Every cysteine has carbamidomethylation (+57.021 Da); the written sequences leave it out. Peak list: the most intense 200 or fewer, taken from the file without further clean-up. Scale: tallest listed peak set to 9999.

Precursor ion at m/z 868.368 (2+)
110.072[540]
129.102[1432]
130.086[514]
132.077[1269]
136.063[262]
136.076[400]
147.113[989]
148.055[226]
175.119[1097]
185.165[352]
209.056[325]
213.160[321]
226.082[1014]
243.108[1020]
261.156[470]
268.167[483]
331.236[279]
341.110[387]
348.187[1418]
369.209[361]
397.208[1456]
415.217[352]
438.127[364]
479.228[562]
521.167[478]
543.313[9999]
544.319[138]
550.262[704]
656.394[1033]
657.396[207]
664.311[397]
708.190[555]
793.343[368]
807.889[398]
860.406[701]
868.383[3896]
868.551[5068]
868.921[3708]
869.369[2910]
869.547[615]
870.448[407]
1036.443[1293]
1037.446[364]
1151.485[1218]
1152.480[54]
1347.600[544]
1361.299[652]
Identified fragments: 129.102 -> y1-H2O, 130.086 -> y1-NH3, 147.113 -> y1, 226.082 -> b2-NH3, 243.108 -> b2, 261.156 -> y2, 341.110 -> b3-NH3, 348.187 -> y3, 479.228 -> y4, 550.262 -> y5, 793.343 -> y7, 1036.443 -> y9, 1037.446 -> y9+i, 1151.485 -> y10, 1152.480 -> y10+i
Putative IDs:
1. NQDNIDGWNEAMSNK (prob. 0.99)
Mods: none; Formula: C70H106N22O28S; Bonds covered: 9 of 14; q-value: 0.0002; Measured neutral mass: 1734.721 Da; Order not fixed by the main ion series: N1-Q2, D3-I5, G7-W8, N9-E10

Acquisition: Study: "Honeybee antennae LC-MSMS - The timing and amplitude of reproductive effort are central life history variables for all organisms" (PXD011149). The sample under study is from Apis mellifera. Nurse bee antennae homogenized in liquid nitrogen, urea/thiourea/CHAPS lysis, trypsin digestion, high pH reversed-phase fractionation into 7 fractions; nano-LC-MS/MS on Q Exactive HF with EASY-nLC 1200; label-free quantification in PEAKS. enzyme=trypsin.